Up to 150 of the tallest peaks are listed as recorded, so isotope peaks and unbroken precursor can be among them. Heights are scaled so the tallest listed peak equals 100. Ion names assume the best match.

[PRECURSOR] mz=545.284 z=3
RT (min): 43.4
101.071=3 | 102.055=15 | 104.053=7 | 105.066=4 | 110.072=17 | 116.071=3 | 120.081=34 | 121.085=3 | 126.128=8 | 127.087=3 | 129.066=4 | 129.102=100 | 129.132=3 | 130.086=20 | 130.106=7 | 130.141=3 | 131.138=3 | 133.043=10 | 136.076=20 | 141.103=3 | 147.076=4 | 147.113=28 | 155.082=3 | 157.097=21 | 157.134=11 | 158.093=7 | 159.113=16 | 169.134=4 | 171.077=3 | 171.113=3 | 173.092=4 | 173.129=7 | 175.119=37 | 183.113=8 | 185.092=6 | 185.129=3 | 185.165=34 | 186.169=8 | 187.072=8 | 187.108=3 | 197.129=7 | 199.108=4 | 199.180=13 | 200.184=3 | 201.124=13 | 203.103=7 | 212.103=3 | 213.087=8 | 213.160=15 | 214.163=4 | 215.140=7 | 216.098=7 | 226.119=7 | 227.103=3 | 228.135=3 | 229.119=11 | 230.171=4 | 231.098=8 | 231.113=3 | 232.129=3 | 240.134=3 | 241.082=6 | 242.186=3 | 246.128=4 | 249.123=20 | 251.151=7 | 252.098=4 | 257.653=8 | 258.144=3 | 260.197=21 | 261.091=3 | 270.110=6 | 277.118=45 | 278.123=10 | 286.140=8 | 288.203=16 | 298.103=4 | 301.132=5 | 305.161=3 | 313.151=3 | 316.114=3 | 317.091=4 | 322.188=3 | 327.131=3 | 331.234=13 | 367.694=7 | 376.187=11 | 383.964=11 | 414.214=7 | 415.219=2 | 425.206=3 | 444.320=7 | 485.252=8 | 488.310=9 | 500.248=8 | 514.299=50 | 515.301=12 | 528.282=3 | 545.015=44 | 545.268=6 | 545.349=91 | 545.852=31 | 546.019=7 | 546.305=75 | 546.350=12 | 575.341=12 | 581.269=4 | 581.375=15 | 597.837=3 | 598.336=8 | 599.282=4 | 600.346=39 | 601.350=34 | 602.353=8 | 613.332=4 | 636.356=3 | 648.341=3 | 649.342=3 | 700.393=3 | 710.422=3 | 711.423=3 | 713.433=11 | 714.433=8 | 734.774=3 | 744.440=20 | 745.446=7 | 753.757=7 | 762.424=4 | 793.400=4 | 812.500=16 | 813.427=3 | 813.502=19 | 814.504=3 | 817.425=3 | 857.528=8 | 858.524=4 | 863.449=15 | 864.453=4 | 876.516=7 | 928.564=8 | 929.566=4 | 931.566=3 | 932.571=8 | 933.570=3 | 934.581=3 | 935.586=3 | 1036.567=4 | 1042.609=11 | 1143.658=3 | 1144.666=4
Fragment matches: 147.113 y1; 260.197 y2; 331.234 y3; 444.320 y4; 581.375 y5; 744.440 y6; 857.528 y7; 928.564 y8; 1042.609 y9; 1143.658 y10; 157.097 b2; 130.086 y1-NH3; 242.186 y2-H2O; 226.119 b3-H2O; 313.151 b4-H2O; 129.102 a2; 817.425 p++; 322.188 int HLA; 414.214 int LYH; 485.252 int ALYH; 110.072 imm H; 133.043 imm C(cam); 136.076 imm Y; 130.106 a2 13C; 415.219 int LYH 13C; 745.446 y6 13C; 858.524 y7 13C; 929.566 y8 13C; 1144.666 y10 13C
Peptide: GVSSC(cam)TNALYHLAIK
Est. probability: 99%
Mods: carbamidomethylation on C5; Molecular formula: C71H116N20O22S; Calculated mass: 1632.8294 Da; Matched intensity: 24%; Bonds covered: 11 of 14; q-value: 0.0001; Species: Homo sapiens; Measured neutral mass: 1632.830 Da; Stretches of unproven order: G1-V2, S3-C5

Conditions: Sample details: material: SDS-PAGE gel band of immunoprecipitate; treatment: immunoprecipitation with monoclonal antibody; extract: antibody pull-down, in-gel digest. The peptides result from digestion with trypsin. Acquired with HCD fragmentation.